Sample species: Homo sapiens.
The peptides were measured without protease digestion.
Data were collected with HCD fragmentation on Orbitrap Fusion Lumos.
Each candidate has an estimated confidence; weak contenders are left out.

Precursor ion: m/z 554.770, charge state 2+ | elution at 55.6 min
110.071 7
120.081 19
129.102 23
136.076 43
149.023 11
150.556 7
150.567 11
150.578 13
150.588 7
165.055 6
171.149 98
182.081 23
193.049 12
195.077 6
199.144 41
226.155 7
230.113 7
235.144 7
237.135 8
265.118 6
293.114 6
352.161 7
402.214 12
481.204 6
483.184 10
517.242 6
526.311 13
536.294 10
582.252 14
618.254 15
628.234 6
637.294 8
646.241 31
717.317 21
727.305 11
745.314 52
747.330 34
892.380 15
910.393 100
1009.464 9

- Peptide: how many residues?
  It has 9 residues.

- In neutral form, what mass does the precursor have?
  Neutral mass = 2 × (m/z − 1.00728) = 1107.525 Da.

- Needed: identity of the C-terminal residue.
  That is phenylalanine (F).

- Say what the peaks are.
    402.214 y3
  517.242 y4
  747.330 y6
  910.393 y7
  1009.464 y8
  199.144 b2
  892.380 y7-18
  171.149 a2
  237.135 int HV
  265.118 int YT
  352.161 int DHV
  481.204 int EDHV
  483.184 int TEDH
  110.071 H immonium
  120.081 F immonium
  136.076 Y immonium

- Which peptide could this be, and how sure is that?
  VVYTEDHVF (99%)

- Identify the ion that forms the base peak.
  m/z 910.393 represents y7, namely the last 7 residues (YTEDHVF), charge 1+.